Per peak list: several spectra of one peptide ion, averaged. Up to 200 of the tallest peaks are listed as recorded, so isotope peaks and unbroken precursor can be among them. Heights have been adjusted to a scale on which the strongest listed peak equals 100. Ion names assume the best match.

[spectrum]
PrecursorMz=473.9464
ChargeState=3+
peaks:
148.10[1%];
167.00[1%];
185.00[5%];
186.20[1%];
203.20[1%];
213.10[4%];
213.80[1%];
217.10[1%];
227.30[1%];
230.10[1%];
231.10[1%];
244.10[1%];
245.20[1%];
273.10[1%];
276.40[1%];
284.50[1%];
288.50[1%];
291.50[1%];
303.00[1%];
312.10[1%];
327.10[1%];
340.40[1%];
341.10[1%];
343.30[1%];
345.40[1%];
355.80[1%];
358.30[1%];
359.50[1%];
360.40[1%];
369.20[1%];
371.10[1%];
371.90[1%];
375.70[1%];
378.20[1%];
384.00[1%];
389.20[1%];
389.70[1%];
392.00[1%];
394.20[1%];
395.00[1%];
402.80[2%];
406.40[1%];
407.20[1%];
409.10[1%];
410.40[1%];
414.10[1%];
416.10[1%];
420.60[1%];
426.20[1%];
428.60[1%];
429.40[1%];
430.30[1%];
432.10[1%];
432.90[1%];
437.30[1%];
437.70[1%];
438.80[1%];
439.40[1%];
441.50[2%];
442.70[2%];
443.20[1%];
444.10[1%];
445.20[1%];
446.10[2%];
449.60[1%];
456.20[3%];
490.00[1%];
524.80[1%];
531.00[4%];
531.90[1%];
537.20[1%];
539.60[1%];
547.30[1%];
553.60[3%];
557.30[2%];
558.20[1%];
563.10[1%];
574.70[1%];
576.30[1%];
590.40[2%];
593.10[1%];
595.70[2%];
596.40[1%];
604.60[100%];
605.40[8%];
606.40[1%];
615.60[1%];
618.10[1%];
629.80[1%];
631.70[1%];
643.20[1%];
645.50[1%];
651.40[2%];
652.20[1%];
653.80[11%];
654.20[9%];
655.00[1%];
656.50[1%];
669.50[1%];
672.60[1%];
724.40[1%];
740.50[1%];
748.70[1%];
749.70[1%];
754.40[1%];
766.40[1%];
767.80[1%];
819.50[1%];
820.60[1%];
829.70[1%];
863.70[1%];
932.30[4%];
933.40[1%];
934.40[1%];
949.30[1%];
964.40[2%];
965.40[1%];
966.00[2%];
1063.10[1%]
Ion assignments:
* 557.30 = y5
* 531.00 = y9++
* 604.60 = y10++
* 653.80 = y11++
* 213.10 = b2
* 185.00 = a2
* 558.20 = y5 13C
Candidate sequences:
1) IVFKLFDDVVPK: 99%
Modified residues: none
Chemical formula: C70H110N14O17
Protein: Peptidyl-prolyl cis-trans isomerase (ppi1, P18253)
Order not shown by the fragments: K4-D7, D8-K12

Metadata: Species: Schizosaccharomyces pombe. Peptide fragmentation: CID. Expect fragment mass errors of up to 0.5 m/z.